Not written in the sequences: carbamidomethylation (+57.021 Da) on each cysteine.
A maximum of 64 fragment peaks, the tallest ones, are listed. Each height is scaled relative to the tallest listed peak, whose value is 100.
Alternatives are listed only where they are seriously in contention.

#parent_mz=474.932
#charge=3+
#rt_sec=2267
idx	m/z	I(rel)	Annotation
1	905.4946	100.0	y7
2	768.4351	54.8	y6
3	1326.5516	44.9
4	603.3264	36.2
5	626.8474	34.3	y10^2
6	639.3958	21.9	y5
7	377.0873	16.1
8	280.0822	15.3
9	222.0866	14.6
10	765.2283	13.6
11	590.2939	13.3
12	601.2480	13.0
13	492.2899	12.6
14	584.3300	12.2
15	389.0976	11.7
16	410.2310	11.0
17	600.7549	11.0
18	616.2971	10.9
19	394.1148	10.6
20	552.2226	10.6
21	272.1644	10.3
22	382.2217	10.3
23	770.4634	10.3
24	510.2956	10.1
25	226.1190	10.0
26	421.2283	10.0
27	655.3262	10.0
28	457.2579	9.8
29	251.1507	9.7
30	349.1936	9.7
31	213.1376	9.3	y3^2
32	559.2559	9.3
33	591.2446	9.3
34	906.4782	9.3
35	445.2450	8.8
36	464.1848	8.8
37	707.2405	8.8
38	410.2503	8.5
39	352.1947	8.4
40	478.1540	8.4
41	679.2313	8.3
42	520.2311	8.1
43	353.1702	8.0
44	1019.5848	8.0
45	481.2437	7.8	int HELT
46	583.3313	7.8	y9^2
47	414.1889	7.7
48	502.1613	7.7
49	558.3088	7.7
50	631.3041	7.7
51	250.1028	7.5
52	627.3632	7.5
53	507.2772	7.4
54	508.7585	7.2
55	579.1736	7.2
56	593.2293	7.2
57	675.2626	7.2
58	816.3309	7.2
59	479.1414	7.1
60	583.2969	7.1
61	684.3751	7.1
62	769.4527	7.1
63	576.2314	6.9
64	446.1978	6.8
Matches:
- GLSFIHELTHIR - 0.99
Calculated mass: 1421.7779 Da; Explained intensity: 28%; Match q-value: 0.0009; Observed mass: 1421.774 Da; Stretches of unproven order: G1-L2, F4-I5, L8-T9, H10-R12

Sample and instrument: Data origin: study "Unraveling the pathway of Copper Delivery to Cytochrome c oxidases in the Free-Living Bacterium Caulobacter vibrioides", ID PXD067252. Sample origin: Caulobacter vibrioides NA1000. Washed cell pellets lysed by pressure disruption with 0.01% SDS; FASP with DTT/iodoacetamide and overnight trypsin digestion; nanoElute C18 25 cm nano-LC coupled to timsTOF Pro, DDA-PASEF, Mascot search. The sample: strain: NA1000; material: whole cells. Enzyme: trypsin. Measurements were performed with timsTOF Pro as the instrument.